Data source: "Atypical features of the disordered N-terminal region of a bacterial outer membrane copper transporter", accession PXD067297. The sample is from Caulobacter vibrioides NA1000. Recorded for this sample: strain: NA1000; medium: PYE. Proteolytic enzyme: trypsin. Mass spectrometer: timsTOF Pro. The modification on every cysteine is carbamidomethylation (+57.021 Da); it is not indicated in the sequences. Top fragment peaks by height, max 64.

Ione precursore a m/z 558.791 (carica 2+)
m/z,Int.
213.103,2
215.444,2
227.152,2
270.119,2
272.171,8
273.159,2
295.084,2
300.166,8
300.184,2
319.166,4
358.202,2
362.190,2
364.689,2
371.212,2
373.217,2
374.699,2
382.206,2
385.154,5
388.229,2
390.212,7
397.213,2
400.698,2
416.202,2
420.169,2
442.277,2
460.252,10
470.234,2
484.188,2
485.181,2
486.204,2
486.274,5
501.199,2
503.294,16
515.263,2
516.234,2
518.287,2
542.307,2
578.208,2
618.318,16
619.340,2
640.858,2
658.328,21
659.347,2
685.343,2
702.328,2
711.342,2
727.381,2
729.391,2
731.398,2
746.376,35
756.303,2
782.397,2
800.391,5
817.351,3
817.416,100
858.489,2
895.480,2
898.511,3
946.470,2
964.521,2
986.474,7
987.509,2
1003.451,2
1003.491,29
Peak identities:
ion	m/z
y8	817.416
y7	746.376
y9	1003.491
y6	618.318
y5	503.294
a2	272.171
b2	300.166
y9-NH3	986.474
y4	390.212
y8-NH3	800.391
y5-NH3	486.274
y3	319.166
b6	727.381
b3	371.212
y8-NH3^2+	400.698
y7-H2O^2+	364.689
Peptide: LWAQDLAGSR [near certain, 99%]
Backbone bonds with an ion: 7 of 9
From protein: Argininosuccinate lyase (argH, Q9A683)
Measured neutral mass: 1115.567 Da